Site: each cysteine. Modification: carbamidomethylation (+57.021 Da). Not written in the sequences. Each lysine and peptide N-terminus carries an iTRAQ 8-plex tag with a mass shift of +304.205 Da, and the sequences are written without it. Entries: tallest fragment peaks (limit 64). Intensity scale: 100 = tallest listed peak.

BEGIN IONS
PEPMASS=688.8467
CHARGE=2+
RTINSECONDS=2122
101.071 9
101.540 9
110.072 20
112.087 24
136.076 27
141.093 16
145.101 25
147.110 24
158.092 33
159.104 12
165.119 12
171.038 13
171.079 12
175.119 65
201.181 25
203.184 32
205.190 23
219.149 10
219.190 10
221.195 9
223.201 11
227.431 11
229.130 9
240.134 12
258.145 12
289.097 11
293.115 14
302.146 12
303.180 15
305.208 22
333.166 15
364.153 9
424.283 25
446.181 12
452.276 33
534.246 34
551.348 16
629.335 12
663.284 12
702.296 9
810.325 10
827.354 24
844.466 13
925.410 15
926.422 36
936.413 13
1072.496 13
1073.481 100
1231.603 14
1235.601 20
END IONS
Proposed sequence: FVYEACGAR
How sure: 99%
PTMs: only the fixed ones | Elemental formula: C54[13C]7H93N16[15N]O17S | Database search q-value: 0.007 | Protein match: DDB1 and CUL4 associated factor 8 (DCAF8, A0A8C2NGL8) | Species: Capra hircus | Residues the ladder does not order: A5-C6, G7-A8
Fragment assignments:
  112.087 immonium R-NH3
  136.076 immonium Y
  158.092 y_1-NH3+
  175.119 y_1+
  229.130 y_2-NH3+
  289.097 int(ACG)
  303.180 y_3+
  424.283 a_1+
  446.181 y_4-NH3+
  452.276 b_1+
  534.246 y_5+
  551.348 b_2+
  663.284 y_6+
  925.410 y_8+

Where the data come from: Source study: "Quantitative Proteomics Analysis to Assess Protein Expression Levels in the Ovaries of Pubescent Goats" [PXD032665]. The sample was taken from Capra hircus. Sample details: strain: Anhui white goat; material: ovary; itraq mix: prepubertal and pubertal ovaries. Proteolytic enzyme: trypsin. Recorded on Q Exactive HF.